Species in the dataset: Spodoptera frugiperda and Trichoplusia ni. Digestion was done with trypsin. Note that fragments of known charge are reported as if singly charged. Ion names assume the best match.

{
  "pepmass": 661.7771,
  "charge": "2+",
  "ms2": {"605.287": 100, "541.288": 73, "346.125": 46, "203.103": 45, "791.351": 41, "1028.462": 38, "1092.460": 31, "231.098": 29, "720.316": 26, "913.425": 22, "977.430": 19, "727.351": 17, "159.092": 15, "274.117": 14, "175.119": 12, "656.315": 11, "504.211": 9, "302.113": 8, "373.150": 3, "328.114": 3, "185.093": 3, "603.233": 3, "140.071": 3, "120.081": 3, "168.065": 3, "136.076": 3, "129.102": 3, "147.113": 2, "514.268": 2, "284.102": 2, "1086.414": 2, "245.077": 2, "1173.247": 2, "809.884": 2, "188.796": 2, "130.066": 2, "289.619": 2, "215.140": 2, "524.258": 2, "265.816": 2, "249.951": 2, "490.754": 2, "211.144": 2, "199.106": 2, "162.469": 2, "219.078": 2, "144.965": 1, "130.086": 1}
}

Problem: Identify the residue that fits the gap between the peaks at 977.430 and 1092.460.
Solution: For a gap of 115.030, the match is aspartate (D), with residue mass 115.027.

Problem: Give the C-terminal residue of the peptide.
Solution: R = arginine.

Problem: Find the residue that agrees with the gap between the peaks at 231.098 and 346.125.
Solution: The gap is 115.027, which matches aspartate (D), residue mass 115.027.

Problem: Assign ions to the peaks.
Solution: 175.119: y1 | 605.287: y4 | 720.316: y5 | 791.351: y6 | 977.430: y7 | 1092.460: y8 | 231.098: b2 | 346.125: b3 | 541.288: y4-CH4SO | 656.315: y5-CH4SO | 727.351: y6-CH4SO | 1028.462: y8-CH4SO | 328.114: b3-H2O | 203.103: a2 | 245.077: internal ED | 274.117: internal DW-CO | 302.113: internal DW | 373.150: internal DWA | 159.092: Imm-W

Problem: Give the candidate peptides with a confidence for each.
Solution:
1) TEDWADPWM(+15.99)R (high)

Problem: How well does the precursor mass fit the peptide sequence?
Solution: From the calculated m/z, 661.7771, an error of -0.1 ppm follows.

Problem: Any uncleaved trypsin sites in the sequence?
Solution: Missed cleavages: none.